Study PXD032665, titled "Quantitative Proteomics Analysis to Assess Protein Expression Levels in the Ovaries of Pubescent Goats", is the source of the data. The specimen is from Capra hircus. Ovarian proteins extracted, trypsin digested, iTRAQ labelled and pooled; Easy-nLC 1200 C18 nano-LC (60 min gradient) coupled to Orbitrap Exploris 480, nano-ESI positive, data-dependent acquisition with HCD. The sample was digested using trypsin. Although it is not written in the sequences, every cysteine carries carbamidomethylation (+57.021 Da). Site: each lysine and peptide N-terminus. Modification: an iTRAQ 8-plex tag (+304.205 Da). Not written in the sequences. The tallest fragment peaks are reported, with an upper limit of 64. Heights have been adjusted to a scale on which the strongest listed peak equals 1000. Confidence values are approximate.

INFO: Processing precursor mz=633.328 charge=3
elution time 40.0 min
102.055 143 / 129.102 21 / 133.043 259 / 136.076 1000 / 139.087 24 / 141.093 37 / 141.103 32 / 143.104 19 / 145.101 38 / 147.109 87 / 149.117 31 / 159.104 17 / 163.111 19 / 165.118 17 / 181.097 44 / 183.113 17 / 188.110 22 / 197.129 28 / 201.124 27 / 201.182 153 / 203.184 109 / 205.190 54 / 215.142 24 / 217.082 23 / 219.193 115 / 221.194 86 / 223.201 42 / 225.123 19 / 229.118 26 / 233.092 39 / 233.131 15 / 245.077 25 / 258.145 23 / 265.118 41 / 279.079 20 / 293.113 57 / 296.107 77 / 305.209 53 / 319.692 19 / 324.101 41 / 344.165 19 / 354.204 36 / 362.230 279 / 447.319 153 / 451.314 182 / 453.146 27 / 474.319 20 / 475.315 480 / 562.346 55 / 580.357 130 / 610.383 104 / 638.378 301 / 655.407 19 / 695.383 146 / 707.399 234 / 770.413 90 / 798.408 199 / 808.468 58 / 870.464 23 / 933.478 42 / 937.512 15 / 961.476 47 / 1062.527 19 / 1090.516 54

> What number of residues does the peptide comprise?
It contains 10 residues.

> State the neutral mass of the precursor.
Applying (m/z − 1.00728) × 3 yields 1896.962 Da.

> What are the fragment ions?
- y1 +K, 451.314
- y2 +E, 580.357
- y3 +D, 695.383
- y4 +L, 808.468
- y5 +E, 937.512
- b1 +G, 362.230
- b2 +L, 475.315
- b3 +Y, 638.378
- b4 +C, 798.408
- b5 +Y, 961.476
- b6 +E, 1090.516
- y2-18, 562.346
- a2, 447.319
- a3, 610.383
- a4, 770.413
- a5, 933.478
- internal LD-28, 201.124
- internal DE-28, 217.082
- internal LD, 229.118
- internal DE, 245.077
- internal YE-28, 265.118
- internal YE, 293.113
- internal YC-28, 296.107
- internal YC, 324.101
- E immonium, 102.055
- C(cam) immonium, 133.043
- Y immonium, 136.076
- tag ion, 305.209

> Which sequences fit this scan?
- GLYCYELDEK | 0.99

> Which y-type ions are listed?
y1, y2, y3, y4 and y5.

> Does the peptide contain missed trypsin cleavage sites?
No, none.